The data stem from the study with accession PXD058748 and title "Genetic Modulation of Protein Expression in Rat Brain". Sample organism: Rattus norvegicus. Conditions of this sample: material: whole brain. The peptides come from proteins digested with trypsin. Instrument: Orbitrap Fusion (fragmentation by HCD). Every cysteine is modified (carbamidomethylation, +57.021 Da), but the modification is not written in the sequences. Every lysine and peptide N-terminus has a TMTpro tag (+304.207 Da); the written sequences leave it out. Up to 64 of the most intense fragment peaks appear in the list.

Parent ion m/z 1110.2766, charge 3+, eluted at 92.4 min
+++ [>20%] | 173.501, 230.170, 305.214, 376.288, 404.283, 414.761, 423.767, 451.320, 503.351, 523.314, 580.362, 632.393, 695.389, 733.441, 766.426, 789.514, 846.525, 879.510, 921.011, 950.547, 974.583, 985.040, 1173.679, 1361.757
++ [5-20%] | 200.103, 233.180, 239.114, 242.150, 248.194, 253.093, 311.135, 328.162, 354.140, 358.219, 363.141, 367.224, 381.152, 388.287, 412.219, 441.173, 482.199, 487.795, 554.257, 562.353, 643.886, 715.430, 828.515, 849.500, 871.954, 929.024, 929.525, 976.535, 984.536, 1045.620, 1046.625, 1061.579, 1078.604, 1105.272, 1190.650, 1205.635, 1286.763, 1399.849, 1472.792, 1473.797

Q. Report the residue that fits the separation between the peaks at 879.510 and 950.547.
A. The separation is 71.037, consistent with alanine (A) at residue mass 71.037.

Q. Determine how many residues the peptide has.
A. 25 residues.

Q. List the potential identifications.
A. VVETIQAQLLSTHDQPSVQALADEK (firm)

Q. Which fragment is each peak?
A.
404.283 b1
451.320 y1
580.362 y2
733.441 b4
846.525 b5
503.351 b2
305.214 tag ion
766.426 y4
376.288 a1
974.583 b6
632.393 b3
695.389 y3
1361.757 y10
950.547 y6
879.510 y5
1173.679 b8
985.040 b15²⁺ iso1
1046.625 b7 iso1
1078.604 y7
1045.620 b7
715.430 b4-H2O
328.162 QAQ internal
200.103 QA internal
253.093 HD internal
441.173 STHD internal
1473.797 y11-NH3 iso1
1286.763 b9
984.536 b15²⁺
381.152 HDQ internal
562.353 y2-H2O
828.515 b5-H2O
482.199 THDQ internal
1472.792 y11-NH3
1399.849 b10
242.150 IQ internal
412.219 QPSV internal
239.114 TH internal
1061.579 y7-NH3
354.140 THD internal

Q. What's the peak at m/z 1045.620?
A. Identity of m/z 1045.620: b7 - the first 7 residues (VVETIQA), charge 1+.

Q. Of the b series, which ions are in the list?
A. b1, b2, b3, b4, b5, b6, b7, b8, b9, b10 and b15.